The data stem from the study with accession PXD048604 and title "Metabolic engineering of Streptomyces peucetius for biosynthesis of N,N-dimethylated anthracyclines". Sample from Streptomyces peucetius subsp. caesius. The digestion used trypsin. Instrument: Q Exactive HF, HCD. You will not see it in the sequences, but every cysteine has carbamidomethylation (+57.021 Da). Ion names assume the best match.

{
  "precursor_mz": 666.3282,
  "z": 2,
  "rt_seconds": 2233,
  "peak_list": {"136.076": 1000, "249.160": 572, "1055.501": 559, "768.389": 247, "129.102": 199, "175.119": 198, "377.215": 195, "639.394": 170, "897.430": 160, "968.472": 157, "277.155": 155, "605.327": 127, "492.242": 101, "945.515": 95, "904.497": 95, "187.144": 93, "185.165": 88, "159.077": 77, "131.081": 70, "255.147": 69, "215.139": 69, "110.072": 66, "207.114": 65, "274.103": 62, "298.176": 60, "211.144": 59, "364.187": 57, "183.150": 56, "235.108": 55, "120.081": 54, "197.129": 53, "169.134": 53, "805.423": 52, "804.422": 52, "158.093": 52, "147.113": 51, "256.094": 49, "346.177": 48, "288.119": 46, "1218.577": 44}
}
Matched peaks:
131.081  internal SA-CO
136.076  immonium Y
158.093  y1-NH3
159.077  internal SA
175.119  y1
249.160  a2
277.155  b2
288.119  internal SAE
346.177  b3-H2O
364.187  b3
377.215  y3
492.242  y4
605.327  y5
768.389  y6
897.430  y7
968.472  y8
1055.501  y9
1218.577  y10
Best hit: LYSAEYLDTTR
Assignment confidence: very strong, 99%
Chemical formula: C59H90N14O21 | Calculated mass: 1330.6405 Da | Intensity explained: 70%